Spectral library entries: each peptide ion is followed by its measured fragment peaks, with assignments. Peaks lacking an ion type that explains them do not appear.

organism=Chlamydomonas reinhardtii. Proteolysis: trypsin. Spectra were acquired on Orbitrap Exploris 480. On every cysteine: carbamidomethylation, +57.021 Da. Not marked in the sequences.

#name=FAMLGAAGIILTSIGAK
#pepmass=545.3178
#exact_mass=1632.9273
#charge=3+
m/z (Th)  Int. (%)  annotation
171.113  8  int. LG
191.119  20  a2
199.182  15  int. II-CO
217.138  11  int. ML-CO
219.113  25  b2
227.176  10  int. II
242.151  11  int. LGA
245.132  9  int. ML
275.172  39  y3
350.156  12  b3
388.256  15  y4
463.243  7  b4
475.288  28  y5
576.336  93  y6
591.298  12  b6
671.411  10  y7-H2O
689.420  100  y7
691.360  8  a8
701.347  12  b8-H2O
719.357  34  b8
802.503  66  y8
832.443  12  b9
972.614  10  y10
Confidence: near certain